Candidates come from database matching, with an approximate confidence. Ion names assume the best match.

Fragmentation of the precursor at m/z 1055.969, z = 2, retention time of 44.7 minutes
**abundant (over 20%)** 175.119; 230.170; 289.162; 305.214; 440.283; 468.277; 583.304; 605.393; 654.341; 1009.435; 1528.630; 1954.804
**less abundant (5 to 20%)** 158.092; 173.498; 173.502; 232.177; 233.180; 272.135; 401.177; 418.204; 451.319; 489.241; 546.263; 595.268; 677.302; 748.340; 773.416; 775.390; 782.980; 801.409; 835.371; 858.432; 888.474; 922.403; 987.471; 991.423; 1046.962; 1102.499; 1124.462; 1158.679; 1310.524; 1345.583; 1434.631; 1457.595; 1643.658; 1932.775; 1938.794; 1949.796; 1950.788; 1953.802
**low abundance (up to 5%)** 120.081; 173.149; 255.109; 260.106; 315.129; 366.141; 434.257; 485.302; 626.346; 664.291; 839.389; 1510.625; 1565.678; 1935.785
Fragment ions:
mz,ion
175.119,y1
289.162,y2
418.204,y3
489.241,y4
546.263,y5
677.302,y6
748.340,y7
835.371,y8
922.403,y9
1009.435,y10
1124.462,y11
1310.524,y13
1457.595,y14
1528.630,y15
1643.658,y16
468.277,b1
583.304,b2
654.341,b3
801.409,b4
858.432,b5
987.471,b6
1102.499,b7
1434.631,b11
1565.678,b12
158.092,y1-NH3
272.135,y2-NH3
401.177,y3-NH3
991.423,y10-H2O
1510.625,y15-H2O
1345.583,b10-H2O
440.283,a1
626.346,a3
773.416,a4
1046.962,prec-H2O^2+
260.106,int AMG
315.129,int AEN
120.081,Imm-F
305.214,tag ion
Leading candidate: [TMTpro]-YDAFGEDSSSAMGAENR (0.99)
Formula: C81[13C]7H132N22[15N]2O34S
Theoretical neutral mass: 2109.9234 Da
Share of listed intensity explained: 71%
Bonds covered: 16 of 16
From protein: Nucleolar protein 58 (Nop58, Q9QZ86)
Location: 372-388
Protein's organism: Rattus norvegicus
Precursor neutral mass: 2109.923 Da
Order not shown by the fragments: none

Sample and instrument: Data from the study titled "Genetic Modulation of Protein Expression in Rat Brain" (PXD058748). Material from Rattus norvegicus was analysed. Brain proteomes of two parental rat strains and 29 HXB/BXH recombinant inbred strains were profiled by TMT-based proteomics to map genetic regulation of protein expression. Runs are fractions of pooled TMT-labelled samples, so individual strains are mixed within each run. Recorded for this sample: material: whole brain. The protein sample was treated with trypsin for digestion. Measured on Orbitrap Fusion (HCD).